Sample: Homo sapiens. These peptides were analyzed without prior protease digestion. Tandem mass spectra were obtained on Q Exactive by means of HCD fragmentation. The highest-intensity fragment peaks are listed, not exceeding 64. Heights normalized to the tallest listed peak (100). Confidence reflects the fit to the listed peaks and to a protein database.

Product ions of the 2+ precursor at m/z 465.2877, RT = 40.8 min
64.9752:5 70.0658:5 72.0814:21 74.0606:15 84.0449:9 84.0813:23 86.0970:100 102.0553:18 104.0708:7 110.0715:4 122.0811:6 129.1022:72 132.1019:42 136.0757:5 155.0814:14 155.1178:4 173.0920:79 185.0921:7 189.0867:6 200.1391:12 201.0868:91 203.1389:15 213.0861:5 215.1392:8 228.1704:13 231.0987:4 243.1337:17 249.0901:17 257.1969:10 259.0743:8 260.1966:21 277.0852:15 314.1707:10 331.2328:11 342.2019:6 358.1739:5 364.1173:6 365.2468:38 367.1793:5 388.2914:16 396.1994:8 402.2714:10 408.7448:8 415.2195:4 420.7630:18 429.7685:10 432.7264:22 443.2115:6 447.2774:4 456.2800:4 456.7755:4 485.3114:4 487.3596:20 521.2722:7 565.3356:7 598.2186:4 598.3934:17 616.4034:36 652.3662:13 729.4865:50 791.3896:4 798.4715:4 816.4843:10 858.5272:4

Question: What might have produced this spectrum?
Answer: AELEVKKL
Confidence: 0.99

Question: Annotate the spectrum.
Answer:
72.08,V immonium
84.04,E-18 immonium
84.08,K-17 immonium
86.10,L/I immonium
102.06,E immonium
132.10,y(1)
173.09,a(2)
201.09,b(2)
215.14,internal EL-28
228.17,internal VK
243.13,internal EL
257.20,internal KK
260.20,y(2)
314.17,b(3)
342.20,internal LEV
365.25,y(6)^2+
388.29,y(3)
415.22,a(4)
420.76,y(7)-18^2+
429.77,y(7)^2+
443.21,b(4)
456.28,p-18^2+
456.78,p-17^2+
485.31,internal EVKK
487.36,y(4)
598.39,y(5)-18
616.40,y(5)
652.37,b(6)-18
729.49,y(6)
798.47,b(7)
858.53,y(7)
Probable second peptide in the scan: M[Oxidation]ESYAKAL (2+), giving y(2) 203.14, b(2) 277.09, y(3) 331.23, b(3) 364.12, y(4) 402.27, y(5) 565.34, b(5) 598.22